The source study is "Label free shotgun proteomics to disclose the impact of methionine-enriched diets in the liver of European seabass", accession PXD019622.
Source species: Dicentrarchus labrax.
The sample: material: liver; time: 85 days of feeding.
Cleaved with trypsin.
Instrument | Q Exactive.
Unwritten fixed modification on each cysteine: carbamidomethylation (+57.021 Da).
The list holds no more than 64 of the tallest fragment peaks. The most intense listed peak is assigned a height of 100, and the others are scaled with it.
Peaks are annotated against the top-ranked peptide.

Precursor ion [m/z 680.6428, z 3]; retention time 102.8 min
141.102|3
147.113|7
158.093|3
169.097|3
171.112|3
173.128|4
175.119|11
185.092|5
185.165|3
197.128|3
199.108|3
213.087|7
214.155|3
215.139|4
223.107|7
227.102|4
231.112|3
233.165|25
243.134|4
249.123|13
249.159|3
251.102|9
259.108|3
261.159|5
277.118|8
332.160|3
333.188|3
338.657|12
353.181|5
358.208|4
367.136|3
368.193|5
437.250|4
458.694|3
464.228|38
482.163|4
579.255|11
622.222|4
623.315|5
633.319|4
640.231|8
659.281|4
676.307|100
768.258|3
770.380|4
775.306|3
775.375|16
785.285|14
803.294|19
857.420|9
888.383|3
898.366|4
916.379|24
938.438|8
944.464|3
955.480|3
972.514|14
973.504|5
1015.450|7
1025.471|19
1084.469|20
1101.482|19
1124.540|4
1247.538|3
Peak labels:
175.119 y1
333.188 y3
464.228 y4
579.255 y5
676.307 y6
338.657 y6++
775.375 y7
938.438 y8
1025.471 y9
1124.540 y10
367.136 b3
482.163 b4
640.231 b6
803.294 b7
916.379 b8
458.694 b8++
1015.450 b9
158.093 y1-NH3
659.281 y6-NH3
622.222 b6-H2O
785.285 b7-H2O
898.366 b8-H2O
1084.469 b10-H2O
1247.538 b11-H2O
888.383 a8
185.092 internal-PD-CO
197.128 internal-VP
213.087 internal-PD
223.107 internal-SY-CO
251.102 internal-SY
Match: DNHDGTYLVSYVPDMTGR (near certain, 99%)
Calculated monoisotopic mass: 2038.9055 Da | Share of listed intensity explained: 66% | Cleavages seen: 13 of 17 | Precursor neutral mass: 2038.907 Da